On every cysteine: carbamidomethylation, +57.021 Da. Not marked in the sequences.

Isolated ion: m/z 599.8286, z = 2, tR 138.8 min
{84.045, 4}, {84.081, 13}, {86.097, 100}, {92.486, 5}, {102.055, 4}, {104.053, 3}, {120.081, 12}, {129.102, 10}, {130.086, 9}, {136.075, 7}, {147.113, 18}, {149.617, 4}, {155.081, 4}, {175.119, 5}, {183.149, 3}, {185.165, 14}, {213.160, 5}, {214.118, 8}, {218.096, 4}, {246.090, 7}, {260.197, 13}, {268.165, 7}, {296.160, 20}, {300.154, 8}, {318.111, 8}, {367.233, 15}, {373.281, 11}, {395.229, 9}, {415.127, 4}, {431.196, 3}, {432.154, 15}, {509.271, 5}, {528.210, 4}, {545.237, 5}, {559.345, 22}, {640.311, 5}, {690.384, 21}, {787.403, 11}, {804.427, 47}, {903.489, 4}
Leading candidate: (pyro)-QALVNMGEILK, secure, 99%
Matched intensity: 90%; Bonds covered: 7 of 10; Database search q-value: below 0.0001; Protein match: 2-iminobutanoate/2-iminopropanoate deaminase (LOC127366406, A0A8C4DVH9); Organism: Dicentrarchus labrax; Precursor neutral mass: 1197.643 Da
Assigned peaks: immonium L/I = 86.097 | y(7) = 804.427 | y(5) = 559.345 | y(6) = 690.384 | b(3) = 296.160 | y(1) = 147.113 | a(4) = 367.233 | NMGE internal = 432.154 | LV-28 internal = 185.165 | immonium K-17 = 84.081 | y(2) = 260.197 | y(3) = 373.281 | y(7)-17 = 787.403 | y(1)-18 = 129.102 | y(1)-17 = 130.086 | b(4) = 395.229 | VN internal = 214.118 | GEI internal = 300.154 | MGE internal = 318.111 | NM internal = 246.090 | a(3) = 268.165 | b(5) = 509.271 | LV internal = 213.160 | b(6) = 640.311 | y(8) = 903.489 | a(1) = 84.045 | NM-28 internal = 218.096 | immonium E = 102.055 | a(2) = 155.081 | MGEI internal = 431.196 | immonium M = 104.053

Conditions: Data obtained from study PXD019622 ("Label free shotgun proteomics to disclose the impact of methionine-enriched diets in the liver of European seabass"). The sample originates from Dicentrarchus labrax. The protein sample was treated with trypsin for digestion. Instrument used: Q Exactive.